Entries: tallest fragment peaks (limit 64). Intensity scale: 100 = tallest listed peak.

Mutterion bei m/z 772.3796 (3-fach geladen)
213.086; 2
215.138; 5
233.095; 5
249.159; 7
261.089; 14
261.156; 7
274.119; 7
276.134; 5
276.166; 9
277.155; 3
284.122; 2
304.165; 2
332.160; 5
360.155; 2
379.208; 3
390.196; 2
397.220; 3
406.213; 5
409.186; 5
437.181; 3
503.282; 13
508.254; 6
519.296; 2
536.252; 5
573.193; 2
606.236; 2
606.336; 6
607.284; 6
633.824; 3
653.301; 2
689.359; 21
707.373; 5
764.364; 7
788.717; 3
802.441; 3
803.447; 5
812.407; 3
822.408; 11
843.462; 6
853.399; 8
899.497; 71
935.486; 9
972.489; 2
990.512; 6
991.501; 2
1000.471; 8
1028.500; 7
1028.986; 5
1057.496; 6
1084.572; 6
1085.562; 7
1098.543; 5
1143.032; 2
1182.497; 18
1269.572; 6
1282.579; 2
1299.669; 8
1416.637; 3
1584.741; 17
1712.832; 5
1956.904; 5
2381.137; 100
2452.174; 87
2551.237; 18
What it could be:
#1 IQHVQSC(+57.02)FGSSGQPLWLENK	99%
Monoisotopic mass: 2314.1165 Da; Cleavages seen: 12 of 19; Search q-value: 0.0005; Species: Nematostella vectensis; Observed mass: 2314.117 Da; Residues whose order the peaks leave open: I1-H3, V4-Q5, S6-C7, G12-Q13, N19-K20
Annotation: 261.16 y2, 379.21 b3, 390.20 y3, 397.22 internal PLW, 503.28 y4, 606.34 b5, 607.28 b11-H2O++, 689.36 y5, 802.44 y6, 853.40 b7, 899.50 y7, 1000.47 b8, 1028.50 y18-H2O++, 1028.99 y18-NH3++, 1057.50 b9, 1084.57 y9, 1416.64 b13

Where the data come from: The sample derives from Nematostella vectensis. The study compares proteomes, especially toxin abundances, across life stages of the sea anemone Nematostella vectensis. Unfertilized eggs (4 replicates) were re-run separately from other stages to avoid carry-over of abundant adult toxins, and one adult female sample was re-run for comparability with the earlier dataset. enzyme=trypsin. MS used: Q Exactive. The peak lists were processed by MaxQuant, which moves fragments of known charge to their 1+ m/z.